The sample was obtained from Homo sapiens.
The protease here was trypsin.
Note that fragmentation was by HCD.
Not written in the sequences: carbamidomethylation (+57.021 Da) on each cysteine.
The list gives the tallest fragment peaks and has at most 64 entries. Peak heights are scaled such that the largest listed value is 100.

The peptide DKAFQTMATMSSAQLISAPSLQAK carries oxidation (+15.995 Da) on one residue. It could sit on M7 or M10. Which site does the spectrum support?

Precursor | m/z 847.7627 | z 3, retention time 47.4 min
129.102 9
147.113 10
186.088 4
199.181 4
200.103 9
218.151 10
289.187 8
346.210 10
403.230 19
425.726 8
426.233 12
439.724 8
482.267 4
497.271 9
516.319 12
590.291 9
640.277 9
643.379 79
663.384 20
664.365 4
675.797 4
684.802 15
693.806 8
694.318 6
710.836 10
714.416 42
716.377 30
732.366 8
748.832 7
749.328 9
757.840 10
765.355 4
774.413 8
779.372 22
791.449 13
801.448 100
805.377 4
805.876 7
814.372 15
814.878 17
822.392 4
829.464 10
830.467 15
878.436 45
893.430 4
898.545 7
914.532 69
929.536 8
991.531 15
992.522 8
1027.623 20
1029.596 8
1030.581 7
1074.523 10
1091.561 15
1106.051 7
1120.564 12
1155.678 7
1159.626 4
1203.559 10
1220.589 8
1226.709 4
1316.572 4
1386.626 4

The modified residue is M10: DKAFQTMATM(ox)SSAQLISAPSLQAK. It is M10, and not M7, that fits y15(2+) at 774.413, b7 at 822.392 and b8 at 893.430.

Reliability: almost certain
Fragment ions: {"147.113": "y1", "218.151": "y2", "346.210": "y3", "643.379": "y6", "714.416": "y7", "801.448": "y8", "914.532": "y9", "1027.623": "y10", "1155.678": "y11", "1226.709": "y12", "774.413": "y15(2+)", "590.291": "b5", "822.392": "b7", "893.430": "b8", "1386.626": "b13", "693.806": "b13(2+)", "757.840": "b14(2+)", "814.372": "b15(2+)", "129.102": "y1-18", "684.802": "b13-18(2+)", "748.832": "b14-18(2+)", "749.328": "b14-17(2+)", "805.377": "b15-18(2+)", "805.876": "b15-17(2+)", "200.103": "AQ internal", "426.233": "PSLQ internal", "497.271": "PSLQA internal", "814.878": "b15(2+)+i"}